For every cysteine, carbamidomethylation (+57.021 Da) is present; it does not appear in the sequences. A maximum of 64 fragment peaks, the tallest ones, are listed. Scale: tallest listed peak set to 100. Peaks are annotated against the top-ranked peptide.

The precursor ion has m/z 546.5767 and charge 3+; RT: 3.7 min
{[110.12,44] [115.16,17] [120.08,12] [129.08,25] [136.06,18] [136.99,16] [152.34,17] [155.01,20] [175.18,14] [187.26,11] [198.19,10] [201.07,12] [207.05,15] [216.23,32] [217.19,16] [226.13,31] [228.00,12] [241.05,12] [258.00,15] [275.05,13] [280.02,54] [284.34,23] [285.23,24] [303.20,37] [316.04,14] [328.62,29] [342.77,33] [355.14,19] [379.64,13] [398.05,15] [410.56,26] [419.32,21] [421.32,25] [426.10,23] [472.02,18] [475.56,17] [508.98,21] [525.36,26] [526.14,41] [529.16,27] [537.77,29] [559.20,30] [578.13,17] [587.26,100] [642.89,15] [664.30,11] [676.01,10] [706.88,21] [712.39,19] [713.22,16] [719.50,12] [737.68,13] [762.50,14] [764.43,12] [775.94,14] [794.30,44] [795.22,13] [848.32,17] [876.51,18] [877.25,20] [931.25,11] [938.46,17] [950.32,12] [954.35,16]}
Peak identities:
587.26	b5
794.30	y6
526.14	y8(2+)
303.20	y2
342.77	b6(2+)
578.13	y4
954.35	y7
175.18	y1
795.22	y6 iso1
120.08	imm(F)
Leading candidate: GERPFPCSECDKR [99%]
Theoretical neutral mass: 1636.7086 Da | Mass error: -0.2 ppm | Intensity explained: 24% | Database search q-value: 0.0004 | Observed mass: 1636.708 Da | Stretches of unproven order: G1-F5, S8-E9, C10-D11

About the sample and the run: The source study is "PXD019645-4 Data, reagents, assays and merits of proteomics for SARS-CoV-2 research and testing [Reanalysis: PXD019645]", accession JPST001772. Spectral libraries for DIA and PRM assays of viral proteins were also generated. Peptides were produced with trypsin as the protease. Note that the instrument was Orbitrap Fusion Lumos. Fragment m/z values are accurate only to about 0.5.